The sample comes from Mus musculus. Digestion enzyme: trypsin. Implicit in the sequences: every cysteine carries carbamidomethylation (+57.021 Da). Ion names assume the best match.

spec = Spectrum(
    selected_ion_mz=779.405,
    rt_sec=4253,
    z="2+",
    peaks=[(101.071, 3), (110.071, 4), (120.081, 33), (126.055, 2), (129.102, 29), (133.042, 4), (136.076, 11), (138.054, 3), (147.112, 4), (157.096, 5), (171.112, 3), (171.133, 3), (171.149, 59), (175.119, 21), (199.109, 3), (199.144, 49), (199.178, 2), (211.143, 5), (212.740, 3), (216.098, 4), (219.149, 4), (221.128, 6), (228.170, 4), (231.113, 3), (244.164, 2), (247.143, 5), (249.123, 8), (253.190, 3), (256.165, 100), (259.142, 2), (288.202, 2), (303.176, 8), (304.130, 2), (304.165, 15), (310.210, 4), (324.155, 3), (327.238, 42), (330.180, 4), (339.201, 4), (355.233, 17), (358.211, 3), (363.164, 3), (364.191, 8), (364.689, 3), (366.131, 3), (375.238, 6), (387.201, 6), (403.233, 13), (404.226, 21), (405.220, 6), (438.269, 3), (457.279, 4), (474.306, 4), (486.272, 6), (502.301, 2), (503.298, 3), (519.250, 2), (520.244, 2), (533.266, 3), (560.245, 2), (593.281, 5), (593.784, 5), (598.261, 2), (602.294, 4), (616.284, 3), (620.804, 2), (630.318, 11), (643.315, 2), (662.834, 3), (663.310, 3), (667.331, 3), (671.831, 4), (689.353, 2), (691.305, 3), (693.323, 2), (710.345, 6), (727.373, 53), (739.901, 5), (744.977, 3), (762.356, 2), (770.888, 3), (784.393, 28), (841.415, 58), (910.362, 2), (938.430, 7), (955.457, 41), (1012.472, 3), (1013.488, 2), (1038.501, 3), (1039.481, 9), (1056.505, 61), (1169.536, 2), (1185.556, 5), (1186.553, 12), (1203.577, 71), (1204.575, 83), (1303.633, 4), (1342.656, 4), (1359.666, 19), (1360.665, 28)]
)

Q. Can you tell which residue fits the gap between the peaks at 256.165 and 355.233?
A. The residue mass of valine (V) is 99.068, which matches the gap of 99.068.

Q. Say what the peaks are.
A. [(175.119, "y1 +R"), (303.176, "y2 +Q"), (404.226, "y3 +T"), (533.266, "y4 +E"), (630.318, "y5 +P"), (727.373, "y6 +P"), (784.393, "y7 +G"), (841.415, "y8 +G"), (955.457, "y9 +N"), (1056.505, "y10 +T"), (1203.577, "y11 +F"), (602.294, "y11(2+)"), (1359.666, "y13 +GV"), (199.144, "b2 +VV"), (256.165, "b3 +G"), (355.233, "b4 +V"), (502.301, "b5 +F"), (387.201, "y3-NH3"), (710.345, "y6-NH3"), (938.430, "y9-NH3"), (1038.501, "y10-H2O"), (1039.481, "y10-NH3"), (520.244, "y10-NH3(2+)"), (1185.556, "y11-H2O"), (1186.553, "y11-NH3"), (593.281, "y11-H2O(2+)"), (643.315, "y12-NH3(2+)"), (171.149, "a2"), (228.170, "a3"), (327.238, "a4"), (474.306, "a5"), (770.888, "precursor-NH3(2+)"), (129.102, "int. VG-CO"), (157.096, "int. VG"), (216.098, "int. TN"), (219.149, "int. VF-CO"), (221.128, "int. FT-CO"), (231.113, "int. FT-H2O"), (247.143, "int. VF"), (249.123, "int. FT"), (304.165, "int. GVF"), (324.155, "int. PPE"), (363.164, "int. FTN"), (403.233, "int. VGVF"), (101.071, "Imm-Q"), (120.081, "Imm-F"), (593.784, "y11-H2O(2+) M+1"), (1204.575, "y11 M+1"), (1360.665, "y13 M+1")]

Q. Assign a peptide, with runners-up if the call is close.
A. VVGVFTNGGPPETQR 0.99

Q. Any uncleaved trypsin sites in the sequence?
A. No.

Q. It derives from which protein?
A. ATP-dependent translocase ABCB1 (Abcb1a, P21447), residues 731 to 745.

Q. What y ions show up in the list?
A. y1, y2, y3, y4, y5, y6, y7, y8, y9, y10, y11 and y13.